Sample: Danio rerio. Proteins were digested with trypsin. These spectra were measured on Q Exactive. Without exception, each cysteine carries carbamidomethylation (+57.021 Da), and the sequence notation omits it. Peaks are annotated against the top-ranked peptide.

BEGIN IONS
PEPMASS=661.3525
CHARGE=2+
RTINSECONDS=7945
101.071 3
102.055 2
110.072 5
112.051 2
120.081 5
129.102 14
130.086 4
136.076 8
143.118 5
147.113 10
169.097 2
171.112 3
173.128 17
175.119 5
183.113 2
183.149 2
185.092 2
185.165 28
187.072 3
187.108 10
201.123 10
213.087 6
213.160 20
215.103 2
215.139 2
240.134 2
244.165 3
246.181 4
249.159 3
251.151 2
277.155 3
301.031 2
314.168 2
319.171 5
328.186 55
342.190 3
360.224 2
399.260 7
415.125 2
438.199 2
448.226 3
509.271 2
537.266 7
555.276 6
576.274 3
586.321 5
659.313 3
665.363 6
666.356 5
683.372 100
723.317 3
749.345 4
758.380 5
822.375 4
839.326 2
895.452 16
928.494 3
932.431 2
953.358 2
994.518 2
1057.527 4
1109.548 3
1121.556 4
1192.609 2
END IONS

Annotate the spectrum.
* 147.11 = y(1)
* 246.18 = y(2)
* 360.22 = y(3)
* 586.32 = y(5)
* 683.37 = y(6)
* 342.19 = y(6)^2
* 895.45 = y(8)
* 448.23 = y(8)^2
* 994.52 = y(9)
* 1109.55 = y(10)
* 555.28 = y(10)^2
* 213.16 = b(2)
* 328.19 = b(3)
* 129.10 = y(1)-18
* 130.09 = y(1)-17
* 665.36 = y(6)-18
* 185.17 = a(2)
* 185.09 = int(PD-28)
* 187.11 = int(VD-28)
* 213.09 = int(PD)
* 215.10 = int(VD)
* 438.20 = int(PPEN)
* 537.27 = int(PPENV)
* 102.06 = Imm-E

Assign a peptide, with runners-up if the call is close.
IVDVPDPPENVK - 99%

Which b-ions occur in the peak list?
b2 and b3.

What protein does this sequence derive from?
Myosin binding protein Ca isoform X1 (mybpc2a, A0A0R4IGP9), residues 618 to 629 (not unique: other genes encoding it, 1).